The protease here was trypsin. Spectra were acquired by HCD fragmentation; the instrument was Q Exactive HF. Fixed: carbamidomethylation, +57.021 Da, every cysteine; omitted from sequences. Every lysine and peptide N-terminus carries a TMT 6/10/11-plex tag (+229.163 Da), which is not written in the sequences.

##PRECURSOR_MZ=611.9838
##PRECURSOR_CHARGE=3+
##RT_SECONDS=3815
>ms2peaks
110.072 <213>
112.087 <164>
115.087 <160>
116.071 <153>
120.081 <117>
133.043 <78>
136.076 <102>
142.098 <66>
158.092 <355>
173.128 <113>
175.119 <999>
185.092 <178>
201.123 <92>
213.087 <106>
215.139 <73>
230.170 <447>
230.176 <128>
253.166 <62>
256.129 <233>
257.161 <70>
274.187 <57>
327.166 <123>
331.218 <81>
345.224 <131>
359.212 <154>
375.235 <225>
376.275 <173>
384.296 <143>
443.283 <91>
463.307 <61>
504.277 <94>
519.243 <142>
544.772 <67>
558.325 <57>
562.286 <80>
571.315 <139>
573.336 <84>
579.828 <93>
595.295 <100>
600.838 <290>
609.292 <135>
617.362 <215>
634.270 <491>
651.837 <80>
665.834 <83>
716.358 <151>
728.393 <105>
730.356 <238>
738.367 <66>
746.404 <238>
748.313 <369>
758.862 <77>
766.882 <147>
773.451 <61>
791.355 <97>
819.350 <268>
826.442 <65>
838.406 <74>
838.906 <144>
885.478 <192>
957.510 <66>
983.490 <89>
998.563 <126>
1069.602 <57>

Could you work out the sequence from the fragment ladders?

Taking the precursor at m/z 611.9838 with its charge of 3+, we get a neutral mass of 1832.930 Da.

The y series is read from the C-terminus and starts from water plus a proton (19.018):
y1 175.119: +156.101 = R
y2 274.187: +99.068 = V
y3 375.235: +101.048 = T
y4 504.277: +129.042 = E
y5 617.362: +113.085 = L/I
y6 746.404: +129.042 = E
The whole peptide (MH+) lies 1087.53 above the last y ion, matching residues not identified by this step

From a start of one proton (1.007), the b ions read from the N-terminal end:
b1 359.212: +358.205 = E with the terminal +229.16
b2 519.243: +160.031 = C(+57.02)
b3 634.270: +115.027 = D
b4 748.313: +114.043 = N
b5 819.350: +71.037 = A

Joining the ladders at b 819.350 and y 746.404: 269.19 = possibly L/I + R (order not shown)

Putting the steps together: ECDNA[gap 269.19]ELETVR. This is not a full sequence. L = Leu or Ile.

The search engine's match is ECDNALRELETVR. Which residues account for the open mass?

- LR: calculated 269.185, observed 269.19
The peptide's calculated mass is 1832.925 Da.

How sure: very strong
Peak annotations: y1 = 175.12, y2 = 274.19, y3 = 375.24, y4 = 504.28, y5 = 617.36, y6 = 746.40, y10^2+ = 600.84, y12^2+ = 738.37, b1 = 359.21, b2 = 519.24, b3 = 634.27, b4 = 748.31, b5 = 819.35, b7^2+ = 544.77, b8^2+ = 609.29, b9^2+ = 665.83, b10^2+ = 730.36, y1-NH3 = 158.09, y2-NH3 = 257.16, y6-H2O = 728.39, y7-NH3 = 885.48, y8-NH3 = 998.56, y9-NH3 = 1069.60, a1 = 331.22, a5 = 791.36, TV-CO internal = 173.13, TV internal = 201.12, Imm-R-NH3 = 112.09, Imm-C(cam) = 133.04, cleaved tag = 230.17